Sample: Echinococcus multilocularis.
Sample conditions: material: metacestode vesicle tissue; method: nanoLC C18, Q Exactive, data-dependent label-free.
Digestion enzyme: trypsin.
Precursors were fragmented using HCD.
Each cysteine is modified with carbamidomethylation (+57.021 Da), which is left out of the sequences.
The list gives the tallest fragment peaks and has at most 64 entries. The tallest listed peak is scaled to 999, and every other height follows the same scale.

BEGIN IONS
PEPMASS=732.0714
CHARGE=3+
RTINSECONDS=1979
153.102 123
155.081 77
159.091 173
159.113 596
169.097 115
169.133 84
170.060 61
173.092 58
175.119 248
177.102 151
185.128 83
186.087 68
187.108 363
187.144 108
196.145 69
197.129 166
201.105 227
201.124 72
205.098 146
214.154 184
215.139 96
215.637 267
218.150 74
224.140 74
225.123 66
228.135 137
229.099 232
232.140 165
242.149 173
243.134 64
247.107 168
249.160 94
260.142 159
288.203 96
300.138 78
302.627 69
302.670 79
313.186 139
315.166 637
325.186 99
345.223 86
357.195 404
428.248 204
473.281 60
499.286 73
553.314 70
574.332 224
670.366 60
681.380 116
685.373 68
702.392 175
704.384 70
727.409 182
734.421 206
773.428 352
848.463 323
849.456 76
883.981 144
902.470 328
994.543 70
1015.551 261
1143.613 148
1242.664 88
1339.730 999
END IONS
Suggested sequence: SVQLAPMKPVQLEAQTQIGR
Certainty: very strong
Chemical formula: C95H164N28O29S
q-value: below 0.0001
Neutral mass: 2193.192 Da
Residues the ladder does not order: S1-V2, P6-M7
Annotated peaks:
- a2, 159.113
- b2-H2O, 169.097
- PV-CO internal, 169.133
- y1, 175.119
- LA internal, 185.128
- b2, 187.108
- PV internal, 197.129
- PM-CO internal, 201.105
- QL-CO internal, 214.154
- LE-CO internal, 215.139
- LE-H2O internal, 225.123
- VQ internal, 228.135
- PM internal, 229.099
- y2, 232.140
- QL internal, 242.149
- LE internal, 243.134
- MK internal, 260.142
- APM internal, 300.138
- QLA internal, 313.186
- b3, 315.166
- PVQ internal, 325.186
- y3, 345.223
- PMK internal, 357.195
- b4, 428.248
- y4, 473.281
- b5, 499.286
- PMKPV internal, 553.314
- y5, 574.332
- y12^2, 670.366
- y6, 702.392
- y13^2, 734.421
- y7, 773.428
- y15^2, 848.463
- y16^2, 883.981
- y8, 902.470
- y9, 1015.551
- y10, 1143.613
- y11, 1242.664
- y12, 1339.730